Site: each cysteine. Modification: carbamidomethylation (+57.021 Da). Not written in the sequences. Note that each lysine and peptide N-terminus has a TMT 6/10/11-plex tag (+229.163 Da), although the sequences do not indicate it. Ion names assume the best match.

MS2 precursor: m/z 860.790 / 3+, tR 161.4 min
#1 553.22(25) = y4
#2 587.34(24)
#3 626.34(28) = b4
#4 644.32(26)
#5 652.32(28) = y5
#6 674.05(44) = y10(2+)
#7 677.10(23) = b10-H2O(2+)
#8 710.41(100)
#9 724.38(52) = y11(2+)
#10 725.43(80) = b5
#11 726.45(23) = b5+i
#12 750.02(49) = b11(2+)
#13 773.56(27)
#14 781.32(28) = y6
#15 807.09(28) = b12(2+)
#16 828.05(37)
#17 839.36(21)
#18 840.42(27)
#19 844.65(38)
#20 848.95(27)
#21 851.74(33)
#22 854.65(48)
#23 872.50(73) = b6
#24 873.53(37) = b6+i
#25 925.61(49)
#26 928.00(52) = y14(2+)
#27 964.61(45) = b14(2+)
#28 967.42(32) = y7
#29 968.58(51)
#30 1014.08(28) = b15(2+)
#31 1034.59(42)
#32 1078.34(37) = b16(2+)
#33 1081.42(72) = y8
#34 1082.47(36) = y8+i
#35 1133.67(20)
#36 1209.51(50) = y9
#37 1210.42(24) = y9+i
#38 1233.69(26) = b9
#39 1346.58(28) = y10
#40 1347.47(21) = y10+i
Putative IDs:
  LGLLVFPYTHQNWEVQYSR at M+1: 0.90
Theoretical neutral mass: 2578.3535 Da | Share of listed intensity explained: 63% | Bond coverage: 12 of 18 | Protein match: Protein YIF1A (YIF1A, O95070) | Taxon: Homo sapiens

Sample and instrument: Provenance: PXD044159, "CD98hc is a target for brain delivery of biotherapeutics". The sample analysed here came from Homo sapiens. The digest was prepared with trypsin. Which instrument and fragmentation? Orbitrap Fusion and CID. Expect fragment mass errors of up to 0.5 m/z.